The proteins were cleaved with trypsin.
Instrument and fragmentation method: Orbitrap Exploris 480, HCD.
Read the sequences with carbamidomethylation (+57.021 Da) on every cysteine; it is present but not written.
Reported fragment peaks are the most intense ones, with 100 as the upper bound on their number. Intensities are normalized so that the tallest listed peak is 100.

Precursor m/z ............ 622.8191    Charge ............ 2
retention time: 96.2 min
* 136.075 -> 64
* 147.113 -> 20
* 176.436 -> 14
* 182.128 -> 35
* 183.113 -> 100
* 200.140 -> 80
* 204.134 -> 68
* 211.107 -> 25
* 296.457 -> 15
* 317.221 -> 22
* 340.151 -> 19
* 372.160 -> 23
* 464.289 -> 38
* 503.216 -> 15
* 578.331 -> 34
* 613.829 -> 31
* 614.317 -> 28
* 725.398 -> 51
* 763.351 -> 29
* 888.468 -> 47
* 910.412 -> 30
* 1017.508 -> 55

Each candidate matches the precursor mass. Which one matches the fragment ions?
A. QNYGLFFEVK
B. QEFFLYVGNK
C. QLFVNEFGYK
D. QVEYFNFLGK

D fits best. Tally of matched b and y ions: 1 for A, 1 for B, 1 for C and 8 for D.

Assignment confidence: 0.99
Annotated peaks: imm. Y (136.075); y1 (147.113); a2 (200.140); y2 (204.134); b2-NH3 (211.107); y3 (317.221); b3-NH3 (340.151); y4 (464.289); b4-NH3 (503.216); y5 (578.331); prec-NH3²⁺ (614.317); y6 (725.398); b6-H2O (763.351); y7 (888.468); b7-H2O (910.412); y8 (1017.508)